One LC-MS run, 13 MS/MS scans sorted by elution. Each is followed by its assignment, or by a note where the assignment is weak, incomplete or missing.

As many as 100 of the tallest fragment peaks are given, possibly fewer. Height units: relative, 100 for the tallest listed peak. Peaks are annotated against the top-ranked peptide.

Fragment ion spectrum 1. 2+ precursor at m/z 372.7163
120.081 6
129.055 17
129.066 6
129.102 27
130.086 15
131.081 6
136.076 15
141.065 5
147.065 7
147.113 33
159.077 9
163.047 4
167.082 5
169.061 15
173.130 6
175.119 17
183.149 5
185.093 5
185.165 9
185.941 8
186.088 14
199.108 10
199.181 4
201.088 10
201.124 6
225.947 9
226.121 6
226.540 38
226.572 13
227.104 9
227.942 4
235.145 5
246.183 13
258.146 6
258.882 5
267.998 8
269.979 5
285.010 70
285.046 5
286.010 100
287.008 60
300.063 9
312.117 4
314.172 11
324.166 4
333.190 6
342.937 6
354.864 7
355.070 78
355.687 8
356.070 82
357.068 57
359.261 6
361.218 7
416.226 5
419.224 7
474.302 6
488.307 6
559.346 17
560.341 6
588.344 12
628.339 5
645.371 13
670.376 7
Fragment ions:
mz,ion
147.11,y1
246.18,y2
359.26,y3
488.31,y4
559.35,y5
186.09,b2
129.10,y1-18
130.09,y1-17
670.38,y6-17
169.06,b2-17
Peptide call: GQAELVK
Confidence: 0.90
Calculated mass: 743.4178 Da
Cleavages seen: 5 of 6
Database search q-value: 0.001
Neutral mass: 743.418 Da

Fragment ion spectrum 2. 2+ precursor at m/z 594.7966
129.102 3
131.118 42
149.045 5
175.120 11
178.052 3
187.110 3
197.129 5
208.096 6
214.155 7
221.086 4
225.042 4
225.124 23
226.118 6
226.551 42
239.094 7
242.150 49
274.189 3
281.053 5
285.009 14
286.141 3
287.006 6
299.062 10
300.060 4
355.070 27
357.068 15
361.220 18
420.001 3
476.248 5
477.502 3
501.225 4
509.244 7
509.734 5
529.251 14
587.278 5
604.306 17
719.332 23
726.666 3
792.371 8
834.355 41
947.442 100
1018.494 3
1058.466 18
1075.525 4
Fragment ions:
mz,ion
175.12,y1
274.19,y2
361.22,y3
476.25,y4
604.31,y5
719.33,y6
834.36,y7
947.44,y8
242.15,b2
587.28,y5-17
1058.47,y9-17
529.25,y9-18^2+
225.12,b2-17
214.16,a2
187.11,internal-SV
Peptide call: LQLDDQDSVR
Confidence: 0.99
Calculated mass: 1187.5782 Da
Cleavages seen: 8 of 9
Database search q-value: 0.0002
Neutral mass: 1187.579 Da

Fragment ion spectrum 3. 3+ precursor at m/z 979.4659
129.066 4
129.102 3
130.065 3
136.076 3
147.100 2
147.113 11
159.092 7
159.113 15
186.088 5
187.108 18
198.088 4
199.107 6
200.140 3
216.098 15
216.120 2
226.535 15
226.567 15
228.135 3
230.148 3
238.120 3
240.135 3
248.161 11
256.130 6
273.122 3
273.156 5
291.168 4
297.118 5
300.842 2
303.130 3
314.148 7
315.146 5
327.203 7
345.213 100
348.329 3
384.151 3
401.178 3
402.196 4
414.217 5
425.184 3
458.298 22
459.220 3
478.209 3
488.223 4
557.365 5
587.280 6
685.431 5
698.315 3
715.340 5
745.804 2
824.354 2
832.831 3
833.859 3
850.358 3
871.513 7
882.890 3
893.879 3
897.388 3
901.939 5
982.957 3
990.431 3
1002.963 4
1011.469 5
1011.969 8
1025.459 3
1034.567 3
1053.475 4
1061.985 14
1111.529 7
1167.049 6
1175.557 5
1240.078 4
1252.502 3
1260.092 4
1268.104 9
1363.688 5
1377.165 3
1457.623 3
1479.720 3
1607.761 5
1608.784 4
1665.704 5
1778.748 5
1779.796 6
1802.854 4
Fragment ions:
mz,ion
147.11,y1
248.16,y2
345.21,y3
458.30,y4
557.37,y5
685.43,y6
871.51,y7
1034.57,y8
1363.69,y11
1607.76,y13
982.96,y16^2+
1011.47,y17^2+
1061.99,y18^2+
1111.53,y19^2+
1175.56,y20^2+
1268.10,y22^2+
187.11,b2
402.20,b4
459.22,b5
587.28,b6
715.34,b7
129.10,y1-18
230.15,y2-18
327.20,y3-18
1002.96,y17-17^2+
1053.48,y18-17^2+
1167.05,y20-17^2+
256.13,b3-18
698.32,b7-17
159.11,a2
186.09,internal-QG
198.09,internal-SQ-18
199.11,internal-PT
200.14,internal-QV-28
216.10,internal-SQ
228.14,internal-QV
303.13,internal-SSQ
314.15,internal-QGQ
315.15,internal-WQ
401.18,internal-SQGQ
478.21,internal-YWQ
136.08,imm. Y
159.09,imm. W
1011.97,y17^2+ 13C
Peptide call: VSSQGQQVTGYGHEDTNNYWQVIPTK
Confidence: 0.99
Calculated mass: 2935.3737 Da
Cleavages seen: 18 of 25
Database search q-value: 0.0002
Neutral mass: 2935.376 Da

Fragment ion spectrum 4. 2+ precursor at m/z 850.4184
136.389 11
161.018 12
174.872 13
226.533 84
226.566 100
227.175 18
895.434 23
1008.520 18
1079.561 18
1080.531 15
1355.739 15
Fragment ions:
mz,ion
895.43,y8
1008.52,y9
1079.56,y10
Peptide call: QELSYALYAQDAATR
Confidence: 0.60
Neutral mass: 1698.822 Da

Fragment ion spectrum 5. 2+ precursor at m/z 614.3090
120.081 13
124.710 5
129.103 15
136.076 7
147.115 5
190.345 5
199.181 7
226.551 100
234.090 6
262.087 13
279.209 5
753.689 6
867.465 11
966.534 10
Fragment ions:
mz,ion
147.12,y1
867.47,y7
966.53,y8
262.09,b2
129.10,y1-18
234.09,a2
120.08,imm. F
Peptide call: TC(+57.02)VETLFMVK
Confidence: 0.90
Calculated mass: 1226.6039 Da
Cleavages seen: 3 of 9
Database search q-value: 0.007
Neutral mass: 1226.603 Da

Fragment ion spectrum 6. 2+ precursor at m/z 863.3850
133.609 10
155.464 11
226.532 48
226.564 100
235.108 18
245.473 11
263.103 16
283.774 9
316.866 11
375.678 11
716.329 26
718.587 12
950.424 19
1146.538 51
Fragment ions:
mz,ion
716.33,y6
950.42,y8
1146.54,y10
263.10,b2
235.11,a2
Peptide call: DFTTDPVSFPADEER
Confidence: 0.90
Calculated mass: 1724.7530 Da
Cleavages seen: 4 of 14
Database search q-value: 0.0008
Neutral mass: 1724.755 Da

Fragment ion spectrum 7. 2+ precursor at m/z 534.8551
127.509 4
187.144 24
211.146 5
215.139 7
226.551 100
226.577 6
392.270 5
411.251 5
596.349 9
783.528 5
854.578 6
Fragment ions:
mz,ion
783.53,y7
392.27,y7^2+
854.58,y8
215.14,b2
187.14,a2
Peptide call: TLAPLVTILK
Confidence: 0.60
Neutral mass: 1067.696 Da

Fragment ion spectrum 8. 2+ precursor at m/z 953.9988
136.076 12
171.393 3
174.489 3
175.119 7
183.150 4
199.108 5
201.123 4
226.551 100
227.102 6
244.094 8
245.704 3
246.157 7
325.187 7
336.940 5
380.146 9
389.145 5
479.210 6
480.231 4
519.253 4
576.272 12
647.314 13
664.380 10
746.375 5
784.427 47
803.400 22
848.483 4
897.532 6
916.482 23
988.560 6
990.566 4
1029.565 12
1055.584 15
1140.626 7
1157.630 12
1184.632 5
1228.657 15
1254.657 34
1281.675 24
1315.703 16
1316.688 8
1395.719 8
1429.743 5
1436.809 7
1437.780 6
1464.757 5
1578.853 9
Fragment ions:
mz,ion
175.12,y1
246.16,y2
519.25,y5
576.27,y6
647.31,y7
746.38,y8
803.40,y9
916.48,y10
1029.57,y11
1157.63,y12
1228.66,y13
1315.70,y14
201.12,b2
479.21,b4
380.15,internal-TYD
136.08,imm. Y
Peptide call: VTYDLSAQLLGVAGSEGAR
Confidence: 0.99
Calculated mass: 1905.9796 Da
Cleavages seen: 14 of 18
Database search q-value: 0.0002
Neutral mass: 1905.983 Da

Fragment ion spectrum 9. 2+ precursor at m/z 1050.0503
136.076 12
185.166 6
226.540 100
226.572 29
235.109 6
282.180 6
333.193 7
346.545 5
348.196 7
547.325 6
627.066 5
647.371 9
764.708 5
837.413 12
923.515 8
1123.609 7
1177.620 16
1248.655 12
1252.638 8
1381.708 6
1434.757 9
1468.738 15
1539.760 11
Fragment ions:
mz,ion
647.37,y6
923.52,y8
1123.61,y10
1252.64,y11
1381.71,y12
1468.74,y13
1539.76,y14
282.18,b3-18
185.17,a2
348.20,internal-SFL
136.08,imm. Y
Peptide call: LVSFLASEEAEYITGQTIK
Confidence: 0.90
Calculated mass: 2098.0834 Da
Cleavages seen: 7 of 18
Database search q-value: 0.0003
Neutral mass: 2098.086 Da

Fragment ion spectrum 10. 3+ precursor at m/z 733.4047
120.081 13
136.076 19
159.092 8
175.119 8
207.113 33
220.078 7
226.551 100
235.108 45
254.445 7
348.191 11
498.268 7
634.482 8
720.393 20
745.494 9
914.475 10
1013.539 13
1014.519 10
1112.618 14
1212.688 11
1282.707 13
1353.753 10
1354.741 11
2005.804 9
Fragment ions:
mz,ion
720.39,y6
914.48,y8
1013.54,y9
1112.62,y10
1282.71,y12
1353.75,y13
235.11,b2
348.19,b3
498.27,y9-18^2+
207.11,a2
120.08,imm. F
Peptide call: SFLAGGVGGVAAVVVGHPFDLTK
Confidence: 0.90
Calculated mass: 2197.1895 Da
Cleavages seen: 8 of 22
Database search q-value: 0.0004
Neutral mass: 2197.192 Da

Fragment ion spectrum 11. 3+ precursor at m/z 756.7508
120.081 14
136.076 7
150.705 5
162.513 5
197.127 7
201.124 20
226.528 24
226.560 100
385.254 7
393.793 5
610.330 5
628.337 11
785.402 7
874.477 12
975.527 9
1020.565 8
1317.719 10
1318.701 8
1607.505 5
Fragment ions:
mz,ion
385.25,y3
628.34,y5
874.48,y7
975.53,y8
1317.72,y12
1020.57,y18^2+
610.33,y5-18
201.12,a2
120.08,imm. F
136.08,imm. Y
Peptide call: EVPVLYHITGAITFVNEIPR
Confidence: 0.90
Calculated mass: 2267.2314 Da
Cleavages seen: 6 of 19
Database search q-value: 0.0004
Neutral mass: 2267.231 Da

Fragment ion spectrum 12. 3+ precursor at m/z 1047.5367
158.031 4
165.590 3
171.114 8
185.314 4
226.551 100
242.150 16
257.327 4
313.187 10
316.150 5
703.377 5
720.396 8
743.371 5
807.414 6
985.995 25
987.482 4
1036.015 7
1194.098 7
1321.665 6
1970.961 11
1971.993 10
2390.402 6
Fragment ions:
mz,ion
720.40,y6
807.41,y7
1970.96,y18
986.00,y18^2+
1321.67,y25^2+
171.11,b2
242.15,b3
313.19,b4
703.38,y6-17
316.15,internal-SLD
Peptide call: AVAAWSGLSLDVPSGFVFGETNKSPEYLAK
Confidence: 0.60
Neutral mass: 3139.588 Da

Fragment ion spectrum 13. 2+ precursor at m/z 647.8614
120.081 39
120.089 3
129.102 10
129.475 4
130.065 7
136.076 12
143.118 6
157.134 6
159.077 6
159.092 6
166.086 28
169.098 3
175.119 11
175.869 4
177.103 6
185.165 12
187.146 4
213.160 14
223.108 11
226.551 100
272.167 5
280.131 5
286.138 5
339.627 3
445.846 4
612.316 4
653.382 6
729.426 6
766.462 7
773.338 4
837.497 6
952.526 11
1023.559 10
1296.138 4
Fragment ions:
mz,ion
175.12,y1
653.38,y5
766.46,y6
837.50,y7
952.53,y8
1023.56,y9
159.08,b2
120.08,imm. F
Peptide call: TGLADALFFALR
Confidence: 0.99
Calculated mass: 1293.7081 Da
Cleavages seen: 7 of 11
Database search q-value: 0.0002
Neutral mass: 1293.708 Da

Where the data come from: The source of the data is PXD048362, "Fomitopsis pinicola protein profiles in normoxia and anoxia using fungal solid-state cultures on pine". Organism: Fomitopsis pinicola. Cleavage enzyme: trypsin. Data acquired on Orbitrap Exploris 480.